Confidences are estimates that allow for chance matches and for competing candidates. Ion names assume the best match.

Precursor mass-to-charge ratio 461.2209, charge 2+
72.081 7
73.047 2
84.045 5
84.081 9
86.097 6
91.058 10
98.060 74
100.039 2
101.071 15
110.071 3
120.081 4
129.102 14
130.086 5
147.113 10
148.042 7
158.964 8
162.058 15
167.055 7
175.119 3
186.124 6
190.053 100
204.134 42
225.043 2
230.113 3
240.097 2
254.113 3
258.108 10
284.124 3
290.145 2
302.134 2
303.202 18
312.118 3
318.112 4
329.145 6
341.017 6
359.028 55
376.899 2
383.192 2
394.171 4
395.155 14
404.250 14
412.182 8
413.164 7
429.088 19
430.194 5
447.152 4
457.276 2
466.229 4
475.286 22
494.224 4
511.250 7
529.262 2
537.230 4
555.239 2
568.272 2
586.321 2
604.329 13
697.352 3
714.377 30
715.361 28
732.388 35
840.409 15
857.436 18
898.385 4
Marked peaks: 72.081 (imm(V)); 84.045 (imm(E-H2O)); 84.081 (imm(K-NH3)); 101.071 (imm(Q)); 129.102 (y1-H2O); 130.086 (y1-NH3); 147.113 (y1); 162.058 (a1); 186.124 (y2-H2O); 190.053 (b1); 204.134 (y2); 230.113 (int(QE-CO)); 240.097 (int(QE-H2O)); 254.113 (b2-CH4SO); 258.108 (int(QE)); 284.124 (int(EAT-H2O)); 302.134 (int(EAT)); 303.202 (y3); 318.112 (b2); 329.145 (int(QEA)); 404.250 (y4); 430.194 (int(QEAT)); 447.152 (b3); 457.276 (y5-H2O); 475.286 (y5); 555.239 (b5-CH4SO); 586.321 (y6-H2O); 604.329 (y6); 714.377 (y7-H2O); 715.361 (y7-NH3); 732.388 (y7)
Sequence: (+42.01)-M(+15.99)QEATVGK
ID confidence: 99%
Runners-up: none in contention
Molecular formula: C37H64N10O15S
Precursor mass error: -0.1 ppm
Neutral mass: 920.427 Da
Order taken from the database: none

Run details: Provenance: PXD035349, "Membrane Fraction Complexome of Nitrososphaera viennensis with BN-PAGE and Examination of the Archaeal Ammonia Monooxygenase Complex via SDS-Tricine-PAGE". The sample material stems from Nitrososphaera viennensis EN76. Conditions of this sample: strain: EN76; material: membrane fraction; medium: freshwater medium with ammonium chloride and pyruvate; setting: continuous bioreactor culture; extract: n-dodecyl-beta-D-maltoside solubilised membrane proteins, gel bands. Proteolysis was carried out with trypsin. The mass spectrometer used for acquisition was Q Exactive HF. Processing: isotope clusters collapsed and converted to charge 1; other peaks left as measured.